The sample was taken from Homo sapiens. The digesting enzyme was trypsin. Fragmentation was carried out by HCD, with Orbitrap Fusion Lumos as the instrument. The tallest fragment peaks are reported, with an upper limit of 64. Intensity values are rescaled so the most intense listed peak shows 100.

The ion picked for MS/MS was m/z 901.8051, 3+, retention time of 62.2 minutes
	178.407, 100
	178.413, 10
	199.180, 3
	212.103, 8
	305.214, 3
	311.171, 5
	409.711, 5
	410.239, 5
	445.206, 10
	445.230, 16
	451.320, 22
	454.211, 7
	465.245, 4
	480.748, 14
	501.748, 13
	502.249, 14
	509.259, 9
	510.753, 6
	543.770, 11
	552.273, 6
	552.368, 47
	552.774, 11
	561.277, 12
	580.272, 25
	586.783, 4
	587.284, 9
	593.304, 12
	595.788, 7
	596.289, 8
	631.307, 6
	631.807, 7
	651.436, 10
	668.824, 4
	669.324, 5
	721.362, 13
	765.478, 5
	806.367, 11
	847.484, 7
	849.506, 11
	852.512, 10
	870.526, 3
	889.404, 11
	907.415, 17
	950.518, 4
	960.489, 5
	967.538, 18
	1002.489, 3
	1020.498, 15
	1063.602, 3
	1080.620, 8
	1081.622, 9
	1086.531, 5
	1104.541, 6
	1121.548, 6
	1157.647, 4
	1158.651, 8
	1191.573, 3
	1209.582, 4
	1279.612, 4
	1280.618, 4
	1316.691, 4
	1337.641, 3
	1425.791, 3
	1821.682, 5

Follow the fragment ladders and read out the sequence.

Charge 3+ and m/z 901.8051 put the neutral mass of the precursor at 2702.393 Da.

y-ion series, C-terminus onward, starting at 19.018 (water plus a proton):
y1 451.320: +432.302 = K(+304.21)
y2 552.368: +101.048 = T
y3 651.436: +99.068 = V
y4 765.478: +114.042 = N
y5 852.512: +87.034 = S
y6 967.538: +115.026 = D
y7 1080.620: +113.082 = L/I
Step from the final y ion to the whole peptide (MH+): 1622.78 = a gap, left open

b ions in order from the N-terminus, measured from a proton (1.007):
b1 465.245: +464.238 = C(+57.02) with the terminal +304.21
b2 580.272: +115.027 = D
b4 806.367: +226.095 = a gap (could be E + P, in either order)
b5 907.415: +101.048 = T
b6 1020.498: +113.083 = L/I
b7 1121.548: +101.050 = T
b9 1279.612: +158.064 = a gap (could be A + S, or G + T, in either order)

From b 1279.612, y 1080.620 and the neutral mass: 344.18 = a gap, left open

Combined: (+304.21)-C(+57.02)D<226.095>TLT<158.064><344.18>LDSNVTK(+304.21). These steps give only the mass of each gap. L stands for leucine or isoleucine, which have the same mass.

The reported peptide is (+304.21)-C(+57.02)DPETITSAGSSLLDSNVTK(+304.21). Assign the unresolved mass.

PE weighs 226.095, for the gap of 226.095.
SA weighs 158.069, for the gap of 158.064.
GSSL weighs 344.170, for the gap of 344.18.
Peptide mass: 2702.393 Da (calculated).

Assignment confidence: 99%
Ion assignments: 451.320: y(1)+ | 552.368: y(2)+ | 651.436: y(3)+ | 765.478: y(4)+ | 852.512: y(5)+ | 967.538: y(6)+ | 1080.620: y(7)+ | 465.245: b(1)+ | 580.272: b(2)+ | 806.367: b(4)+ | 907.415: b(5)+ | 1020.498: b(6)+ | 1121.548: b(7)+ | 1279.612: b(9)+ | 950.518: y(6)-NH3+ | 1063.602: y(7)-NH3+ | 889.404: b(5)-H2O+ | 1002.489: b(6)-H2O+ | 552.273: a(2)+ | 445.230: int. ETIT | 305.214: whole tag | 1081.622: y(7)+ isotope | 1280.618: b(9)+ isotope